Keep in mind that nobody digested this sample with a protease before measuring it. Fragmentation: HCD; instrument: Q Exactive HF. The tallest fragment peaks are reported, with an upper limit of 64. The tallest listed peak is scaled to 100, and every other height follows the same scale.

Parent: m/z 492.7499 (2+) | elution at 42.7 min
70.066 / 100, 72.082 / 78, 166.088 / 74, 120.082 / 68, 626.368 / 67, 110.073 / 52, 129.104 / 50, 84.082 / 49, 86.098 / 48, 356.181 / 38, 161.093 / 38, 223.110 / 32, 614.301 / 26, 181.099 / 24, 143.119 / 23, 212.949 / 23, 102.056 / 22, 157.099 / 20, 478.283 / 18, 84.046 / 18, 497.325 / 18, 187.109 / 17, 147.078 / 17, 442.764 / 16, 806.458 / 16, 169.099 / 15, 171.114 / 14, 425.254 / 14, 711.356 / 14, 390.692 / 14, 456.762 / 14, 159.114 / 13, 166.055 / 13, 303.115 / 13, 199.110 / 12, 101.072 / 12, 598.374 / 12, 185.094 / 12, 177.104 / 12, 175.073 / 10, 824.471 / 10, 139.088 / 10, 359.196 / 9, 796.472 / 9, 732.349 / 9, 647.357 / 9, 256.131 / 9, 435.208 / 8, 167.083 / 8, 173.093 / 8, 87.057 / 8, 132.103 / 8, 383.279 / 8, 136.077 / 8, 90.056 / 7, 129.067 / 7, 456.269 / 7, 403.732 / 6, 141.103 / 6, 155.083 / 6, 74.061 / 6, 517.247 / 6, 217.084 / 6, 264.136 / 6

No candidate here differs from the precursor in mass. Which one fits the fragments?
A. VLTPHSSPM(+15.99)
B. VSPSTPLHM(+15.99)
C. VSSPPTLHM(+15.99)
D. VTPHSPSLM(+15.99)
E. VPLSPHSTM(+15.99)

The answer is VSSPPTLHM(+15.99), option C. Match counts for b and y ions: 1 for A, 4 for B, 7 for C, 1 for D and 1 for E.

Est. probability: 99%
Labelled peaks: 70.066 immonium P; 72.082 immonium V; 74.061 immonium T; 86.098 immonium L/I; 102.056 y1-CH4SO; 110.073 immonium H; 159.114 a2; 166.055 y1; 169.099 b2-H2O; 187.109 b2; 256.131 b3-H2O; 303.115 y2; 356.181 y6++; 390.692 y7-H2O++; 517.247 y4; 614.301 y5; 647.357 y6-CH4SO; 711.356 y6